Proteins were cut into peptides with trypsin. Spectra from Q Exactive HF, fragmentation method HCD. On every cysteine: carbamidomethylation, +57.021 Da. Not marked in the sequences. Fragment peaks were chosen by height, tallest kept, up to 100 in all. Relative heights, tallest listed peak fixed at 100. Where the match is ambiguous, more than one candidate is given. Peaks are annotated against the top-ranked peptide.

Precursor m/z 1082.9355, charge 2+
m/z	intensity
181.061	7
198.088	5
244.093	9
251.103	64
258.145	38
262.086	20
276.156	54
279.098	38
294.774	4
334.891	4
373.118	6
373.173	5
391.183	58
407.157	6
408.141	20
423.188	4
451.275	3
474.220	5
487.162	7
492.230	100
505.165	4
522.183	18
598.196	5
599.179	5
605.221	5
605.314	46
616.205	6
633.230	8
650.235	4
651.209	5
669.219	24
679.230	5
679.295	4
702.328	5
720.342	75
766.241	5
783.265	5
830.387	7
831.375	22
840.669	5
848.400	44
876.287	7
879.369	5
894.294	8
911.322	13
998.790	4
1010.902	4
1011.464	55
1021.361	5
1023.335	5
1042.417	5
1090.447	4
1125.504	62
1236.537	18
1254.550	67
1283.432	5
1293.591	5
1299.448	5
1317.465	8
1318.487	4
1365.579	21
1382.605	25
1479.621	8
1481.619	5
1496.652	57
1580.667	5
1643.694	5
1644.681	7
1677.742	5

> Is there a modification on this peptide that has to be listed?
Yes - oxidation on M5.

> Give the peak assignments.
276.156 y2 +EK, 391.183 y3 +D, 492.230 y4 +T, 605.314 y5 +L, 720.342 y6 +D, 848.400 y7 +Q, 1011.464 y8 +Y, 1125.504 y9 +N, 1254.550 y10 +E, 1382.605 y11 +Q, 1496.652 y12 +N, 1643.694 y13 +M[Oxidation], 879.369 y14(2+) +N, 279.098 b2 +DY, 408.141 b3 +E, 522.183 b4 +N, 669.219 b5 +M[Oxidation], 783.265 b6 +N, 911.322 b7 +Q, 1317.465 b10 +ENY, 258.145 y2-H2O, 373.173 y3-H2O, 474.220 y4-H2O, 702.328 y6-H2O, 830.387 y7-H2O, 831.375 y7-NH3, 1236.537 y10-H2O, 1365.579 y11-NH3, 1479.621 y12-NH3, 605.221 b5-CH4SO, 651.209 b5-H2O, 766.241 b6-NH3, 894.294 b7-NH3, 1023.335 b8-NH3, 1299.448 b10-H2O, 251.103 a2, 244.093 int. EN, 262.086 int. NM[Oxidation], 407.157 int. YEN

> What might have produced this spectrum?
1. DYENM[Oxidation]NQENYQDLTDEK - 0.99